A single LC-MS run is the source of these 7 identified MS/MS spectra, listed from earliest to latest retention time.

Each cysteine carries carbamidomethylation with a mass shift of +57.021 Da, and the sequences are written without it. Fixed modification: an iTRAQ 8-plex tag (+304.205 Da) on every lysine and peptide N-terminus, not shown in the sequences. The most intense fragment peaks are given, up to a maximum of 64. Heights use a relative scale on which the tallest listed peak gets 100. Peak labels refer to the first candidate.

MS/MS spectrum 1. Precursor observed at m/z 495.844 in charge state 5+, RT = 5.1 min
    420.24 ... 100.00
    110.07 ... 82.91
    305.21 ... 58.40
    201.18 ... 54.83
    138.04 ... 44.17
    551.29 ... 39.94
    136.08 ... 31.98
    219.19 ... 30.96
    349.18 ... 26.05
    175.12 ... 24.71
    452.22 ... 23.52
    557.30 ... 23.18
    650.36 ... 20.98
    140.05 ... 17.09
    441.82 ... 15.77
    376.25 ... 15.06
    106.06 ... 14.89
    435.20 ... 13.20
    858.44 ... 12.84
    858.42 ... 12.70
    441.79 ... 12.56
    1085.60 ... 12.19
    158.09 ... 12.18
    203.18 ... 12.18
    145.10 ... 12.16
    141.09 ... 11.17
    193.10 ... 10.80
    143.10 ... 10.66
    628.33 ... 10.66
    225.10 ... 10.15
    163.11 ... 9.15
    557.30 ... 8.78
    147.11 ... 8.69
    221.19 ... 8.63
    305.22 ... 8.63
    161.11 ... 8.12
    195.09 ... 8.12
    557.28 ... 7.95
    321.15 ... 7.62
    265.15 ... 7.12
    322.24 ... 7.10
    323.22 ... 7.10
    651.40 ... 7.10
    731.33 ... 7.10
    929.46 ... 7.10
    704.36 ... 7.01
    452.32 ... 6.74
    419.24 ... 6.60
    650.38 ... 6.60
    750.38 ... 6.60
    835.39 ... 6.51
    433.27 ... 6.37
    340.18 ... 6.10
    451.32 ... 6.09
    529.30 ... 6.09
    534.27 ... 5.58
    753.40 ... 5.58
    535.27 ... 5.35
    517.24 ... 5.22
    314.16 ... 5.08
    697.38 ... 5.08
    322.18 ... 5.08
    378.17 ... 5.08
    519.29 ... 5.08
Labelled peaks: 451.32 -> y1 | 1085.60 -> y6 | 433.27 -> b2 | 110.07 -> immonium H | 305.22 -> intact tag
Likeliest peptide: AGTESHTGDTEFDRTDK (confidence 0.90)
Intensity explained: 12%
Backbone bonds with an ion: 3 of 16
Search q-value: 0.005
Neutral mass: 2474.184 Da

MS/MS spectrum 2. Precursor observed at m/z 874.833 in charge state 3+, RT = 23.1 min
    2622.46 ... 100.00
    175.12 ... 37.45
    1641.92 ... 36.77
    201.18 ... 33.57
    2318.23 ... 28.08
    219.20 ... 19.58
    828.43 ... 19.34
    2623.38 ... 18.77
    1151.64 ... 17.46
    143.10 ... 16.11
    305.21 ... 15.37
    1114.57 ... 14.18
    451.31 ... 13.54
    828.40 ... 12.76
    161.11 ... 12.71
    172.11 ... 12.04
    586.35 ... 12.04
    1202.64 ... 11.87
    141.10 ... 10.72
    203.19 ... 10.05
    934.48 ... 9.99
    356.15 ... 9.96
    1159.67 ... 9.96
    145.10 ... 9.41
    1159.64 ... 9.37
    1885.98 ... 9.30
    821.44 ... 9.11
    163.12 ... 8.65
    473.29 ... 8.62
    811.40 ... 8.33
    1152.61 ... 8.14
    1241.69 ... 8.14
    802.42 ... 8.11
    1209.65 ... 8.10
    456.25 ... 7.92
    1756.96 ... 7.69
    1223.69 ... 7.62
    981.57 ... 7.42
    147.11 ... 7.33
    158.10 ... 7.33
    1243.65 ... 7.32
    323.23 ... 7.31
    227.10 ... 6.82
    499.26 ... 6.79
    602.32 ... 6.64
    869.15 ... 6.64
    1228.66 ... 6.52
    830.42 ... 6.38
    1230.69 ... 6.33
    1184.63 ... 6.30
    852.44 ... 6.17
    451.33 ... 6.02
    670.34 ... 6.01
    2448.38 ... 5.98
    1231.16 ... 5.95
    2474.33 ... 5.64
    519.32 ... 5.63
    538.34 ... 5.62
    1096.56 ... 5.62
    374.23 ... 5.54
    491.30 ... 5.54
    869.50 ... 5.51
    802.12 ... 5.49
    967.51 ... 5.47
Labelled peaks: 175.12 -> y1 | 473.29 -> y4 | 602.32 -> y5 | 828.43 -> y7 | 1641.92 -> y14 | 1756.96 -> y15 | 1885.98 -> y16 | 981.57 -> b3 | 491.30 -> b3 2+ | 2448.38 -> b16 | 456.25 -> y4-NH3 | 811.40 -> y7-NH3 | 967.51 -> y8-NH3 | 1114.57 -> y9-NH3 | 934.48 -> y16-H2O 2+ | 2318.23 -> b15-NH3 | 1159.64 -> b15-NH3 2+ | 869.15 -> parent-NH3 3+ | 356.15 -> internal PEE
Likeliest peptide: KEDGNILLFRPEENALR (confidence 0.90)
Intensity explained: 32%
Backbone bonds with an ion: 7 of 16
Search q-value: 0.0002
Neutral mass: 2621.477 Da

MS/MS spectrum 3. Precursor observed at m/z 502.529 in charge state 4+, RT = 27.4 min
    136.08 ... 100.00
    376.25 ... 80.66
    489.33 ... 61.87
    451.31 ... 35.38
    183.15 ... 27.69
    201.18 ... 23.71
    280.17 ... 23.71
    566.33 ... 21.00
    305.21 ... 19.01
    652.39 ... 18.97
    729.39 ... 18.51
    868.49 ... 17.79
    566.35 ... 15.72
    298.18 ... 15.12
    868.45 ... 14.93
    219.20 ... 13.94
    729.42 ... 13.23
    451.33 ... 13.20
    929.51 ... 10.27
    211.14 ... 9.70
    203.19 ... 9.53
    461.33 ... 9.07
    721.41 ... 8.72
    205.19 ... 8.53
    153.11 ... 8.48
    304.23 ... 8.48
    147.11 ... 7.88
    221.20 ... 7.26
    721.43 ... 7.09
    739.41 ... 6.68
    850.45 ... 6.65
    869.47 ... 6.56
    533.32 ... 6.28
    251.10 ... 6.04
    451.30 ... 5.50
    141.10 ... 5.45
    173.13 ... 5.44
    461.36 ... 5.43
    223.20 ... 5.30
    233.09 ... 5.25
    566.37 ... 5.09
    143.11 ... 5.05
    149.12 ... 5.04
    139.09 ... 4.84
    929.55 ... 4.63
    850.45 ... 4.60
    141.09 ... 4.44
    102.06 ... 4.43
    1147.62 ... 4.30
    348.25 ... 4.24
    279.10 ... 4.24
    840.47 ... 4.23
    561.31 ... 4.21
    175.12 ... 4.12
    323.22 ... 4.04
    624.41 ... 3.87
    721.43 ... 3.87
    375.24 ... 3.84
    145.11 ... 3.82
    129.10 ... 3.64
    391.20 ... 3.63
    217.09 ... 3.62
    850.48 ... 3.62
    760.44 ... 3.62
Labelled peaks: 451.31 -> y1 | 566.35 -> y2 | 729.42 -> y3 | 929.51 -> y5 | 376.25 -> b1 | 489.33 -> b2 | 652.39 -> b3 | 739.41 -> b4 | 868.49 -> b5 | 721.41 -> b4-H2O | 850.45 -> b5-H2O | 1147.62 -> b8-H2O | 348.25 -> a1 | 461.33 -> a2 | 624.41 -> a3 | 840.47 -> a5 | 183.15 -> internal PI-CO | 211.14 -> internal PI | 233.09 -> internal YS-H2O | 251.10 -> internal YS | 136.08 -> immonium Y | 305.21 -> intact tag
Likeliest peptide: ALYSEPISLYDK (confidence 0.99)
Intensity explained: 59%
Backbone bonds with an ion: 9 of 11
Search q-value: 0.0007
Neutral mass: 2006.087 Da

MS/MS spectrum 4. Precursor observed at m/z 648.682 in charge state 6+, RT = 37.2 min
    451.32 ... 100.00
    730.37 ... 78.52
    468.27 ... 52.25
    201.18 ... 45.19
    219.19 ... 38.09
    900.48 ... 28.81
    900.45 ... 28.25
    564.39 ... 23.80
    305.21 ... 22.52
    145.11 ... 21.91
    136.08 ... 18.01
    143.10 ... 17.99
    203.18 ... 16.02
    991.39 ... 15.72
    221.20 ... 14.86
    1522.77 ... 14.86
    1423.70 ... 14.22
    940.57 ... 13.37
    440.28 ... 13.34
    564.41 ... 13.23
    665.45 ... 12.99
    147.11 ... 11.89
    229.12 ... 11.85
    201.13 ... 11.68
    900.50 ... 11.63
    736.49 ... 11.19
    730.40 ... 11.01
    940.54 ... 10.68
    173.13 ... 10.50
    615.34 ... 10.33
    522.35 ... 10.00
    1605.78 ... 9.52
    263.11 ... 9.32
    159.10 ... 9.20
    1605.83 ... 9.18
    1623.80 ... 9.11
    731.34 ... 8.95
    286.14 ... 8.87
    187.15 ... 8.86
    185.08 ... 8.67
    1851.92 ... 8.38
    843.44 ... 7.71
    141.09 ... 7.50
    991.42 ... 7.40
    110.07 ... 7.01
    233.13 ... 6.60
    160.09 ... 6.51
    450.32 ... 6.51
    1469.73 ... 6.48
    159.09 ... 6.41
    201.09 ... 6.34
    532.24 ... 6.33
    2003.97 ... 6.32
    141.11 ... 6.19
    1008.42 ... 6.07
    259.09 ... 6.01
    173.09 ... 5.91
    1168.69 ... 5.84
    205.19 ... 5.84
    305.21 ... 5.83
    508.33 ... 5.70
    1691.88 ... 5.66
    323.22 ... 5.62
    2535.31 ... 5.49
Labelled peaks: 451.32 -> y1 | 564.39 -> y2 | 665.45 -> y3 | 736.49 -> y4 | 468.27 -> b1 | 615.34 -> b2 | 730.37 -> b3 | 843.44 -> b4 | 900.48 -> b5 | 2003.97 -> b14 | 2535.31 -> b16 | 440.28 -> a1 | 532.24 -> internal PYRD | 136.08 -> immonium Y | 305.21 -> intact tag
Likeliest peptide: YFDLGLPYRDQTDDKVTVESAEATLK (confidence 0.90)
Intensity explained: 42%
Backbone bonds with an ion: 11 of 25
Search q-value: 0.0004
Neutral mass: 3886.048 Da

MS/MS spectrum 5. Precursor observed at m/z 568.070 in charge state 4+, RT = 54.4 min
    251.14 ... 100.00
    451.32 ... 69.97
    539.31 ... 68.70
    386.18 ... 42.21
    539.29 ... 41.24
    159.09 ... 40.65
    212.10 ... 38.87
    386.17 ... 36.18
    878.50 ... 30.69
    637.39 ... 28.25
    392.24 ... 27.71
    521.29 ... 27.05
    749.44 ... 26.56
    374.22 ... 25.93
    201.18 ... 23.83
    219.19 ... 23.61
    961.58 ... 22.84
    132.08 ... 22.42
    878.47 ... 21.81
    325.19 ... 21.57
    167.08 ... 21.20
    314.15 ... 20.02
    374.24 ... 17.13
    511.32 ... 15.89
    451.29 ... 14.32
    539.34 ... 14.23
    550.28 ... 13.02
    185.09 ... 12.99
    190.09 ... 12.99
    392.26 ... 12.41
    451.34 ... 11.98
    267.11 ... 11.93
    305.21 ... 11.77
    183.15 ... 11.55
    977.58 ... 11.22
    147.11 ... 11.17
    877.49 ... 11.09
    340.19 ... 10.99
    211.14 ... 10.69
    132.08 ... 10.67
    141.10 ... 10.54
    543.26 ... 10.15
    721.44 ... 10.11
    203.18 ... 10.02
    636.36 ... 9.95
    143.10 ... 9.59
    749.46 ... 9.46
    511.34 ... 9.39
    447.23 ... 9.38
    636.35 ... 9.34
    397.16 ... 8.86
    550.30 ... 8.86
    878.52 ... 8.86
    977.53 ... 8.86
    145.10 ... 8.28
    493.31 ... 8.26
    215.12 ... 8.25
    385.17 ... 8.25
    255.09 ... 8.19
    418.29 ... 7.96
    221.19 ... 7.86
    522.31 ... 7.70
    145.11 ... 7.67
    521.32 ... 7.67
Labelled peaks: 451.32 -> y1 | 637.39 -> y2 | 961.58 -> y5 | 392.24 -> b1 | 539.31 -> b2 | 636.36 -> b3 | 749.44 -> b4 | 878.50 -> b5 | 511.32 -> a2 | 325.19 -> internal PNL | 159.09 -> immonium W | 305.21 -> intact tag
Likeliest peptide: SFPLEVPSFPNLWK (confidence 0.99)
Intensity explained: 31%
Backbone bonds with an ion: 8 of 13
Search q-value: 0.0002
Neutral mass: 2268.251 Da

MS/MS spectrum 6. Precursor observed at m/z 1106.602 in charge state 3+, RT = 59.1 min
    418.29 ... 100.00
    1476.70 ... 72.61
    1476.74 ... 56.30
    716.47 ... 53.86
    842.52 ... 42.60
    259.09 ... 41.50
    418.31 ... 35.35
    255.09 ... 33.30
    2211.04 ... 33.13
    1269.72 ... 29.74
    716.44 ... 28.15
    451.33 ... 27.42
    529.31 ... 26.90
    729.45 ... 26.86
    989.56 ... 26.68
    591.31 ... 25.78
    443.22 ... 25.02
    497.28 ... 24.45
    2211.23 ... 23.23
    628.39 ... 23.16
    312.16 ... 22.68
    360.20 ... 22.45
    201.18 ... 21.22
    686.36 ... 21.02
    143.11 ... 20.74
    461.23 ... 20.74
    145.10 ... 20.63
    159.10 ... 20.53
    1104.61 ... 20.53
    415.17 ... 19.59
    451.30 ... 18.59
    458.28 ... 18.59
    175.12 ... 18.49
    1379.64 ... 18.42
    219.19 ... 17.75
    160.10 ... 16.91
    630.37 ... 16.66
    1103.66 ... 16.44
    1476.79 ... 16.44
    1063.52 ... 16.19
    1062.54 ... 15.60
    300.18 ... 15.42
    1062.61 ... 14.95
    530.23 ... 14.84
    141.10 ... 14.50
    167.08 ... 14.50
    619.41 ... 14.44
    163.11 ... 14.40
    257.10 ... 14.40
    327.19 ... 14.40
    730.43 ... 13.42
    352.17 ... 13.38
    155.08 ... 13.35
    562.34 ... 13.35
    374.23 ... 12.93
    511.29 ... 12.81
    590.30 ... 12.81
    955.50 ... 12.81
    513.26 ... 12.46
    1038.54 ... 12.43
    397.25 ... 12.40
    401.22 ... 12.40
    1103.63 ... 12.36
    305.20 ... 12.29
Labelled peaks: 175.12 -> y1 | 458.28 -> y4 | 529.31 -> y5 | 628.39 -> y6 | 1062.54 -> y10 | 1379.64 -> y13 | 1476.70 -> y14 | 418.29 -> b1 | 630.37 -> b3 | 729.45 -> b4 | 842.52 -> b5 | 1103.63 -> b7 | 511.29 -> y5-H2O | 1269.72 -> b9-H2O
Likeliest peptide: IPDVLFNPSLVQTIPGMESFAEVAPSVR (confidence 0.90)
Intensity explained: 30%
Backbone bonds with an ion: 12 of 27
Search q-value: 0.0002
Neutral mass: 3316.784 Da

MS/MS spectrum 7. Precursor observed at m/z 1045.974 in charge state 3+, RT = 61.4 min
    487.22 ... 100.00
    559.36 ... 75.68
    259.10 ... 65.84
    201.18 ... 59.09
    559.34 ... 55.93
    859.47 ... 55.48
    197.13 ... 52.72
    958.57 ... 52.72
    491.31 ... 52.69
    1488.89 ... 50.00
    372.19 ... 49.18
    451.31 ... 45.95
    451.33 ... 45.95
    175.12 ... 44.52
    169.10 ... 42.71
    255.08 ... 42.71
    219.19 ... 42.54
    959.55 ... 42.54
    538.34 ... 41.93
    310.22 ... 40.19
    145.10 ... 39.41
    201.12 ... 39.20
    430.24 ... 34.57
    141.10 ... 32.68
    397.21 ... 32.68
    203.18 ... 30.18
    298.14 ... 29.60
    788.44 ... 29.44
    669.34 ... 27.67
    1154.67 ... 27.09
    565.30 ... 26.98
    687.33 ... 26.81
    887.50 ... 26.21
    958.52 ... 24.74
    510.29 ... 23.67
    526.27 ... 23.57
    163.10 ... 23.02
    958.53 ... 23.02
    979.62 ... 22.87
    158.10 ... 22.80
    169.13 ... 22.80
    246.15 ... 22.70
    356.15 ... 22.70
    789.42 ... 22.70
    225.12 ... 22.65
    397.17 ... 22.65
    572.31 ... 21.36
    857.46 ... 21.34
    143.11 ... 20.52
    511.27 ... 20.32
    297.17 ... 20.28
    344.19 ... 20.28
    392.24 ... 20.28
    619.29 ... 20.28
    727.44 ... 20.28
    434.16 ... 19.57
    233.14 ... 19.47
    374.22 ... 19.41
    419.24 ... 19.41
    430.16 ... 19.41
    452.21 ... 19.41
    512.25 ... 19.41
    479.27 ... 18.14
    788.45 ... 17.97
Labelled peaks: 979.62 -> y6 | 1488.89 -> y11 | 392.24 -> b1 | 491.31 -> b2 | 788.45 -> b5 | 859.47 -> b6 | 958.57 -> b7 | 1154.67 -> b9 | 538.34 -> y7-NH3 2+
Likeliest peptide: SVPAEAVPVLLPAVPAEVILNTLSK (confidence 0.90)
Intensity explained: 16%
Backbone bonds with an ion: 8 of 24
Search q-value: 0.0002
Neutral mass: 3134.900 Da

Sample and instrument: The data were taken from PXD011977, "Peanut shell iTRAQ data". Source organism: Arachis hypogaea. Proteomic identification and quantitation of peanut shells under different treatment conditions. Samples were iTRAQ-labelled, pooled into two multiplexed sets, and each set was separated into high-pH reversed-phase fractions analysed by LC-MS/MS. Recorded for this sample: run type: fraction series; material: shell; extract: high-pH reversed-phase peptide fraction; itraq channels: mixed treatment conditions. Peptides were produced with trypsin as the protease. The spectra were recorded on TripleTOF 5600.